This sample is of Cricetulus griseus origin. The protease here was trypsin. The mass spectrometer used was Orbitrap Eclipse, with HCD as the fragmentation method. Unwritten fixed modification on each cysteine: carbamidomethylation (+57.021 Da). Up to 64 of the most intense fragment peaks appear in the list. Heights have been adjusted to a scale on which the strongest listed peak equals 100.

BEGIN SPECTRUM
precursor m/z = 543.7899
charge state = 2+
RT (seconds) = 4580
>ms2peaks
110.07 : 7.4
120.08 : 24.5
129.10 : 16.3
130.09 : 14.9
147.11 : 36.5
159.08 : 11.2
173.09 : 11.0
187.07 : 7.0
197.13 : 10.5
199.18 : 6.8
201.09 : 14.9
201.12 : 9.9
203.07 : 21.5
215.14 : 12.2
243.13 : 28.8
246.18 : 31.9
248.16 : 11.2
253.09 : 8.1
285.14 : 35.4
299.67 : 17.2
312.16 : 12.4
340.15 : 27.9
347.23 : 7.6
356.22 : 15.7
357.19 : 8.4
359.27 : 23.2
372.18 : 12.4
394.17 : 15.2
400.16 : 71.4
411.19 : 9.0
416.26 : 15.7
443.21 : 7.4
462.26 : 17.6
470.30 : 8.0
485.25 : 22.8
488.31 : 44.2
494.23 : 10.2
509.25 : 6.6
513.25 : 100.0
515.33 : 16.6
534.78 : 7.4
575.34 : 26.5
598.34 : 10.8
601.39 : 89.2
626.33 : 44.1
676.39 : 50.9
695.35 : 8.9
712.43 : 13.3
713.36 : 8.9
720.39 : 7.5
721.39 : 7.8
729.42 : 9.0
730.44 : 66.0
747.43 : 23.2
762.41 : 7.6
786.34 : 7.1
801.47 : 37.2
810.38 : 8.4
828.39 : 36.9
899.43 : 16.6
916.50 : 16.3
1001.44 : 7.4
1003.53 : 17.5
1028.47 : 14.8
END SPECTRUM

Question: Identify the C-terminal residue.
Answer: Lysine (K).

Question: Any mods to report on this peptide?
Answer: Yes, it carries cyclisation to pyroglutamate on the N-terminus.

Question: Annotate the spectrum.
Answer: 129.10 (y1-H2O), 130.09 (y1-NH3), 147.11 (y1), 248.16 (y2), 312.16 (a3), 340.15 (b3), 347.23 (y3), 411.19 (b4), 462.26 (y4), 494.23 (b5-H2O), 534.78 (prec-H2O²⁺), 575.34 (y5), 676.39 (y6), 729.42 (y7-H2O), 747.43 (y7)

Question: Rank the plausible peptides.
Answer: [Gln->pyro-Glu]-QDLATLDVTK (almost certain)
Likely also present: FHDIISDAEIEIVK, 3+, precursor 543.62. Ions: 246.18 (y2), 285.14 (b2), 359.27 (y3), 400.16 (b3), 488.31 (y4), 513.25 (b4), 601.39 (y5), 626.33 (b5), 713.36 (b6), 730.44 (y6), 801.47 (y7), 828.39 (b7), 899.43 (b8), 916.50 (y8), 1003.53 (y9), 1028.47 (b9)